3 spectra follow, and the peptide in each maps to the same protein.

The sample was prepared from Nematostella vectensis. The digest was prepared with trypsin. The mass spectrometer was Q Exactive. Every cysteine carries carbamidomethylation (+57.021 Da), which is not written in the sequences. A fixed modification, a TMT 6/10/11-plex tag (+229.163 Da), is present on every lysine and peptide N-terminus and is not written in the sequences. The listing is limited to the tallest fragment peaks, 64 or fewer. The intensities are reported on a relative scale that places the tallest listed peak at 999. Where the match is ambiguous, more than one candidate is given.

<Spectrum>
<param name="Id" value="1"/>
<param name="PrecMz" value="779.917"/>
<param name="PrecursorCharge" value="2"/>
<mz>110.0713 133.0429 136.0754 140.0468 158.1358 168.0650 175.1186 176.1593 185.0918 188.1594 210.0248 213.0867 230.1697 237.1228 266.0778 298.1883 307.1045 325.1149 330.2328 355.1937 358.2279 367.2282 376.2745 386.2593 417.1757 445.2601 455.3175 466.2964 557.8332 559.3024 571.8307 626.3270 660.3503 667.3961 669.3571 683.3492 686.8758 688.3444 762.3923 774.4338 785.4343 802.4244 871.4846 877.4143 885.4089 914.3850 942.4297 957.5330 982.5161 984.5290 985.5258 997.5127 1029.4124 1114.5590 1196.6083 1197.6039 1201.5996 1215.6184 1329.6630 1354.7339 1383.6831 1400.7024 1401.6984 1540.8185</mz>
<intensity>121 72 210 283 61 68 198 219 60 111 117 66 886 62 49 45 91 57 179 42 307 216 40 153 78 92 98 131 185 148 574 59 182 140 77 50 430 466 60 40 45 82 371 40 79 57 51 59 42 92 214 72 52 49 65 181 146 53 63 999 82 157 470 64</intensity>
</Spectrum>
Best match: QSNEPKPDW (confident, 99%)
Labelled peaks:
- 230.1697: whole tag
- 330.2328: a1
- 358.2279: b1
- 417.1757: y3
- 445.2601: b2
- 559.3024: b3
- 571.8307: b6++
- 660.3503: a4
- 667.3961: int. PKPD
- 669.3571: b8-NH3++
- 688.3444: b4
- 774.4338: y4
- 871.4846: y5
- 982.5161: y6-H2O
- 1201.5996: y8
- 1354.7339: b8

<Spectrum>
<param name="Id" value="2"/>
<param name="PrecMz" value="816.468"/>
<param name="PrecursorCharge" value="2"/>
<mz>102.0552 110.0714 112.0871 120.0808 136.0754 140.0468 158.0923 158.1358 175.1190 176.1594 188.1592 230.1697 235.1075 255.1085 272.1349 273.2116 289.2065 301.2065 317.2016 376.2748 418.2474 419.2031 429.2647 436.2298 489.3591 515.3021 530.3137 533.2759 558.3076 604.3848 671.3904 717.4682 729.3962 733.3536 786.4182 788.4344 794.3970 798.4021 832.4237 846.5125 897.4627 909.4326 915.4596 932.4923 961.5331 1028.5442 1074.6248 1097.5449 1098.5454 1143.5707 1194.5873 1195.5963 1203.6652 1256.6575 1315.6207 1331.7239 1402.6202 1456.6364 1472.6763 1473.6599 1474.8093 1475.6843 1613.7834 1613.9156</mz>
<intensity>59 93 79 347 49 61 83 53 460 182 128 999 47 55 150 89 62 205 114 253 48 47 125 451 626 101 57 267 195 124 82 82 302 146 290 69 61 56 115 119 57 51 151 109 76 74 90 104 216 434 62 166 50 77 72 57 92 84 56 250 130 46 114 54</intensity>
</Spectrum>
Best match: AQELDELDLK (confident, 99%)
Labelled peaks:
- 102.0552: immonium E
- 230.1697: whole tag
- 273.2116: a1
- 301.2065: b1
- 376.2748: y1
- 429.2647: b2
- 489.3591: y2
- 530.3137: a3
- 558.3076: b3
- 604.3848: y3
- 671.3904: b4
- 717.4682: y4
- 786.4182: b5
- 846.5125: y5
- 915.4596: b6
- 961.5331: y6
- 1028.5442: b7
- 1074.6248: y7
- 1143.5707: b8
- 1203.6652: y8
- 1256.6575: b9
- 1331.7239: y9

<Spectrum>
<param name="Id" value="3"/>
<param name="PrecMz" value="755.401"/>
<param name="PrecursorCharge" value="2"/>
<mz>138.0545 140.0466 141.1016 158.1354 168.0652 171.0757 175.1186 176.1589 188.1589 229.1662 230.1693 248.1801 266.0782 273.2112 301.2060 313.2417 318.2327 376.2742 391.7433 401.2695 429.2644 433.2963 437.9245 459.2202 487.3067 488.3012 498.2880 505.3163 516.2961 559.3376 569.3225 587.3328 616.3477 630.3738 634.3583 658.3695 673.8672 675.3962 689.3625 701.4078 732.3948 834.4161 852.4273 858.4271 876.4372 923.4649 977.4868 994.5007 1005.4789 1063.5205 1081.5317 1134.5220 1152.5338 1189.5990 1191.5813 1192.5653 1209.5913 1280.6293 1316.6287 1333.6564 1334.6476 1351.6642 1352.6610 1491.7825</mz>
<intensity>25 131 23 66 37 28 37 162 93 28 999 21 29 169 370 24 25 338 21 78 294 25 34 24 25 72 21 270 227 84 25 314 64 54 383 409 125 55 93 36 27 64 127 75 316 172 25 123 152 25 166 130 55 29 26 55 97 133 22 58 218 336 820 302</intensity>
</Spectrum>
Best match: AQSAAW(+31.99)EEK (fairly confident, 90%)
Labelled peaks:
- 230.1693: whole tag
- 273.2112: a1
- 301.2060: b1
- 376.2742: y1
- 401.2695: a2
- 429.2644: b2
- 487.3067: y2-H2O
- 488.3012: a3
- 498.2880: b3-H2O
- 505.3163: y2
- 516.2961: b3
- 559.3376: a4
- 569.3225: b4-H2O
- 587.3328: b4
- 616.3477: y3-H2O
- 630.3738: a5
- 634.3583: y3
- 658.3695: b5
- 834.4161: y4-H2O
- 852.4273: y4
- 858.4271: b6-H2O
- 876.4372: b6
- 923.4649: y5
- 977.4868: a7
- 994.5007: y6
- 1005.4789: b7
- 1063.5205: y7-H2O
- 1081.5317: y7
- 1134.5220: b8
- 1191.5813: y8-H2O
- 1192.5653: y8-NH3
- 1209.5913: y8

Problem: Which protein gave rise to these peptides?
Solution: Uncharacterized protein (NEMVEDRAFT_v1g233305, A7SK16).

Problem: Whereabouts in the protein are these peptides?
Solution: AQELDELDLK (237-246), AQSAAWEEK (332-340), QSNEPKPDW (349-357).

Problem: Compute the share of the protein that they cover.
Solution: Of the 446 residues in the protein, the peptides cover 28, or 6%.